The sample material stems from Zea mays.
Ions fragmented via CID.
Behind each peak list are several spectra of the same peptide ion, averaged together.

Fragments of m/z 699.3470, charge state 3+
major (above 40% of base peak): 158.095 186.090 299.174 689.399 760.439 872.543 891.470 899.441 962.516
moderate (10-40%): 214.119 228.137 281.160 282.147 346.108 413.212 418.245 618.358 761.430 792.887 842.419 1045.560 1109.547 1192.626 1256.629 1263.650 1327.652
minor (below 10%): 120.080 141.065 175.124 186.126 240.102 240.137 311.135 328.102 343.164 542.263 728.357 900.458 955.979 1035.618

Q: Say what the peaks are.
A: 120.08 = immonium F, 158.10 = a2, 175.12 = y1, 186.09 = b2, 186.13 = internal-NV-CO, 214.12 = internal-NV, 228.14 = internal-IN, 281.16 = b3-H2O, 282.15 = b3-NH3, 299.17 = b3, 343.16 = internal-NVE, 413.21 = b4, 418.25 = y3, 618.36 = y5, 689.40 = y6, 728.36 = y13^2, 760.44 = y7, 761.43 = y7 isotope, 792.89 = y14^2, 842.42 = y15^2, 891.47 = y8, 899.44 = y16^2, 955.98 = y17^2, 962.52 = y9, 1045.56 = y10-CH4SO, 1109.55 = y10, 1192.63 = y11-CH4SO, 1256.63 = y11, 1263.65 = y12-CH4SO, 1327.65 = y12

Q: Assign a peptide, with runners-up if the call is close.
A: NAINVEQAFM(+15.99)AMAASIKDR
P(correct): 0.99